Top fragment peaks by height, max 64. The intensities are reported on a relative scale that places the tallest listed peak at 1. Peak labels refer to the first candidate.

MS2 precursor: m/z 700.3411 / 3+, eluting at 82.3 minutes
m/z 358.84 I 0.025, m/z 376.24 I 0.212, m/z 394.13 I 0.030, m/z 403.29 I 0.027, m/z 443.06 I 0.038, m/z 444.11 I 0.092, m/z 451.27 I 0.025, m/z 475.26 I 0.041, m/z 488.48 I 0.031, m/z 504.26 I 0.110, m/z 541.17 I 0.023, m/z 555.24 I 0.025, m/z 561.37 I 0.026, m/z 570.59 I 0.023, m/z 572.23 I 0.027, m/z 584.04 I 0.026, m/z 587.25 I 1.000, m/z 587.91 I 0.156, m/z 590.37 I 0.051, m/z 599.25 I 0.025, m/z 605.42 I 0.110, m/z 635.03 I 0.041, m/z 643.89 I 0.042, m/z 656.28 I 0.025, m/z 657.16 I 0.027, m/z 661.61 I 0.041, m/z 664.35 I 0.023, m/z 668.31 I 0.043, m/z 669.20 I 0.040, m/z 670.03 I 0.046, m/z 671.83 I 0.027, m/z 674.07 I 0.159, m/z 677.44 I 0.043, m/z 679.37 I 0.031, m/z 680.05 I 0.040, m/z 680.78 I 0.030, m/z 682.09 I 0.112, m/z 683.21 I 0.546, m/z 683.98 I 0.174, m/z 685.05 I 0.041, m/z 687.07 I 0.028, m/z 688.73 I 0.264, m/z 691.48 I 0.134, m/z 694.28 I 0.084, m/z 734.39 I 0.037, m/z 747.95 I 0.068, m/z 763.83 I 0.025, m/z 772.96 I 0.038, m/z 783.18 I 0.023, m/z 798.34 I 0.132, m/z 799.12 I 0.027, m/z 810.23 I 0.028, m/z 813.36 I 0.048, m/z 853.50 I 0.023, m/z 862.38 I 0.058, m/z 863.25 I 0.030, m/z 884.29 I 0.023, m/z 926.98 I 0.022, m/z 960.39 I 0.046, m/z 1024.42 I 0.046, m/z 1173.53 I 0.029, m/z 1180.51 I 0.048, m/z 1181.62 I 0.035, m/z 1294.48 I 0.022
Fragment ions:
y1 376.24
y2 504.26
y3 605.42
y4 734.39
y9²⁺ 643.89
y11²⁺ 772.96
b5 555.24
b7 813.36
b8 960.39
b10 1180.51
b11 1294.48
b12²⁺ 683.21
b14²⁺ 798.34
b15²⁺ 862.38
y3-H2O 587.25
p-H2O³⁺ 694.28
b10 13C 1181.62
Match: SPELQEEFGYNAETQK(tmt)
Probability: 99%
Calculated monoisotopic mass: 2098.0058 Da
Precursor mass error: -2.0 ppm
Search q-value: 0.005
Protein match: Arfaptin-2 (ARFIP2, P53365)
Protein positions: 175-190

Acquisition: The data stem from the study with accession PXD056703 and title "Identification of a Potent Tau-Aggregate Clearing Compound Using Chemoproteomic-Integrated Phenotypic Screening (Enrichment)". The sample is from Homo sapiens. Recorded for this sample: strain: SH-SY5Y; material: cell lysate; extract: streptavidin enrichment of probe-labelled proteins. Digestion: trypsin. How were the spectra acquired? On Orbitrap Fusion Lumos, using CID. MS2 resolution: low (0.5 m/z tolerance).